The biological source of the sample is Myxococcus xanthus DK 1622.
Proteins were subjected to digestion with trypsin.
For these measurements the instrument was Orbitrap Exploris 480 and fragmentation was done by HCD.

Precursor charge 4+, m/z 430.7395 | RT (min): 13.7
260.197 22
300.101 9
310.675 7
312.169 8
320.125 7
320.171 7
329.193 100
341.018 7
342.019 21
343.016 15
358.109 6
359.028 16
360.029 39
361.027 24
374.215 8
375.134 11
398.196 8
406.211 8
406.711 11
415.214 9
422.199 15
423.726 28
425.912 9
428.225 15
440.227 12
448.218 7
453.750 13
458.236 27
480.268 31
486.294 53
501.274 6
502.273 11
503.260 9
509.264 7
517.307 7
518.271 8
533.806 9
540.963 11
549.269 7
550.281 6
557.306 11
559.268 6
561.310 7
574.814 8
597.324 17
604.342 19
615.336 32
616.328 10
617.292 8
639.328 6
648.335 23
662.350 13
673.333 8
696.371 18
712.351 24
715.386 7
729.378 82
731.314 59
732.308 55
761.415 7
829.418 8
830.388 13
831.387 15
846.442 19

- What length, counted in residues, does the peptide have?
  Number of residues: 15.

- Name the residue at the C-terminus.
  Lysine, K.

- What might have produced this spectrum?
  VTKGDFIINQSNQKK
Reliability: firm, 99%
Close rivals: none

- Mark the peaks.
  - y4, 517.307
- y5, 604.342
- y7, 846.442
- y7++, 423.726
- y8++, 480.268
- y12++, 696.371
- y14+++, 540.963
- b5, 501.274
- b6, 648.335
- b7, 761.415
- y7-NH3, 829.418
- y7-NH3++, 415.214
Probable second peptide in the scan: MNEPEIK/2 at m/z 430.71, with y2 260.197, b3 375.134, y4 486.294, y5 615.336, y6 729.378